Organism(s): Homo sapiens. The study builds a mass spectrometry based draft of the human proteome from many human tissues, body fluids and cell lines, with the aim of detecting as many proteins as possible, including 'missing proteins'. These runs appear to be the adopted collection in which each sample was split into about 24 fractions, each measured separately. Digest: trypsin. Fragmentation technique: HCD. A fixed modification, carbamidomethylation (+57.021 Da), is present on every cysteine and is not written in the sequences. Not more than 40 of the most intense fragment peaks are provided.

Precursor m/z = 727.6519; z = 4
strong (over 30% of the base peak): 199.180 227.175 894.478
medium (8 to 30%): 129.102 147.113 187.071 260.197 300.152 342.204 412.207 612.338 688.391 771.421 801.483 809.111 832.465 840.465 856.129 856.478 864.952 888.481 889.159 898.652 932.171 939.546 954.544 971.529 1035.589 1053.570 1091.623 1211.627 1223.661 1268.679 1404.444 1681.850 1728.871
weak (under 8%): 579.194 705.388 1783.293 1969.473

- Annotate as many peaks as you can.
  147.11,y1+
260.20,y2+
688.39,y6+
801.48,y7+
1053.57,y9+
1223.66,y11+
705.39,y13++
1728.87,y16+
864.95,y16++
1091.62,y20++
832.47,y24+++
856.13,y25+++
894.48,y26+++
932.17,y27+++
227.18,b2+
342.20,b3+
612.34,b7+
840.47,b25+++
129.10,y1-H2O+
199.18,a2+
187.07,internal-DA

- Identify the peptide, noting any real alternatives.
  ILDAAGANLKVISTMSVGIDHLALDEIK (high, 99%)

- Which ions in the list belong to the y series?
  y1, y2, y6, y7, y9, y11, y13, y16, y20, y24, y25, y26 and y27.